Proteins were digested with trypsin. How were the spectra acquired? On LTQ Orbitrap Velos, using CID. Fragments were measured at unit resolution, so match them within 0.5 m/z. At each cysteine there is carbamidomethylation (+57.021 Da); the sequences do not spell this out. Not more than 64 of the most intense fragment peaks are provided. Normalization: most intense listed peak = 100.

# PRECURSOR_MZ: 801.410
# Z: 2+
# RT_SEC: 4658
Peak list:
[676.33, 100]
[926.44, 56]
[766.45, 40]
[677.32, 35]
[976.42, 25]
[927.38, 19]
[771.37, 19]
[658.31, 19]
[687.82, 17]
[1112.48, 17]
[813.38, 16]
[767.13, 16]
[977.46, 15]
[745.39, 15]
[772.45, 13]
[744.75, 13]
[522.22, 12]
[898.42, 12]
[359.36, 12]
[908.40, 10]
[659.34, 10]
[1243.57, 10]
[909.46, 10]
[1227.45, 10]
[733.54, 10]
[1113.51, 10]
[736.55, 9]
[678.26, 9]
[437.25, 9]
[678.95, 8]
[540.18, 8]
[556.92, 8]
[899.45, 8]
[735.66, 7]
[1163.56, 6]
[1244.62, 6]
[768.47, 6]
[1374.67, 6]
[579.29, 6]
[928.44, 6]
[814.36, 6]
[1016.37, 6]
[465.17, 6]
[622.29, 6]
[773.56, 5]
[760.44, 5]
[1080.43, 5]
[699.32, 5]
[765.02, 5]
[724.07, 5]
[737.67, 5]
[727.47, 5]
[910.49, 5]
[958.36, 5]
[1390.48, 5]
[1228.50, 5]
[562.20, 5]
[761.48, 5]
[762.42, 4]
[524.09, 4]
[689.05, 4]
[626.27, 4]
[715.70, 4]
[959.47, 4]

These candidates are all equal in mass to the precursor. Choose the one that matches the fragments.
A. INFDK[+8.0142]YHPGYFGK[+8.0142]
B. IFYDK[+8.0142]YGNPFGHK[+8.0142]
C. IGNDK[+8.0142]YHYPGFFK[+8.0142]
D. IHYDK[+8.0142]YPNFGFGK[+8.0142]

A

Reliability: confident
Peak annotations:
ion	m/z
y3	359.36
y4	522.22
y5	579.29
y6	676.33
y7	813.38
y8	976.42
y9	1112.48
y9^2	556.92
y10	1227.45
y11	1374.67
y11^2	687.82
y12^2	744.75
b5	626.27
b7	926.44
b9	1080.43
b10	1243.57
y5-NH3	562.20
y6-H2O	658.31
y11-H2O^2	678.95
b6-H2O	771.37
b7-H2O	908.40
a7	898.42
y6+i	677.32
y7+i	814.36
b7+i	927.38
y8+i	977.46
y9+i	1113.51
y10+i	1228.50
b10+i	1244.62